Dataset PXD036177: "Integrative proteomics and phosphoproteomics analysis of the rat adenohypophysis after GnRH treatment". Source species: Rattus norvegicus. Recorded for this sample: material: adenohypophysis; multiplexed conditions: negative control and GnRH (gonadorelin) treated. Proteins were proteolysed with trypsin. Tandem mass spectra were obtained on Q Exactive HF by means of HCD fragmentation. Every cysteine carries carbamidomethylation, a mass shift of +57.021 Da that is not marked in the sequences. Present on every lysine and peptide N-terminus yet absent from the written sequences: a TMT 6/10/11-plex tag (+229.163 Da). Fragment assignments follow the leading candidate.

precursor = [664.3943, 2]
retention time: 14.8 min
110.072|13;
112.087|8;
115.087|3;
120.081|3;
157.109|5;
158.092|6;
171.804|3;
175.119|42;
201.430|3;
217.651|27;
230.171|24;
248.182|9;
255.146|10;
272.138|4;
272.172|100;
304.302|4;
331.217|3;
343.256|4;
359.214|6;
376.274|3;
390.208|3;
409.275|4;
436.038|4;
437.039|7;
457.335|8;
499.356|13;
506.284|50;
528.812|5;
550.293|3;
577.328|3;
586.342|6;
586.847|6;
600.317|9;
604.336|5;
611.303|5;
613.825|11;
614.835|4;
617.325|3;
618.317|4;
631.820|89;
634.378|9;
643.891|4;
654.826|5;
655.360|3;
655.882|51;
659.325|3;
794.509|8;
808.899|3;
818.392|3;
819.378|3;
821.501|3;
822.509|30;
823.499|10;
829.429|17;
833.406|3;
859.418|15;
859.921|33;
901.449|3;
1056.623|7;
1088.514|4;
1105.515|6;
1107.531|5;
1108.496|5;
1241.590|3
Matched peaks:
175.119 y1 +R
272.172 y2 +P
506.284 y4 +PH
829.429 y7 +PPE
343.256 b1 +L
499.356 b2 +R
822.509 b5 +PPE
1056.623 b7 +PH
528.812 b7(2+)
157.109 y1-H2O
158.092 y1-NH3
255.146 y2-NH3
617.325 y5-H2O
794.509 a5
655.882 precursor-NH3(2+)
110.072 Imm-H
112.087 Imm-R-NH3
230.171 tag ion
Peptide: LRPPEPHPR (highly likely, 95%)
Calculated monoisotopic mass: 1326.7723 Da
Intensity explained: 52%
Bond coverage: 5 of 8
Taxon: Rattus norvegicus
Neutral mass: 1326.774 Da
Order not shown by the fragments: P3-E5, P6-H7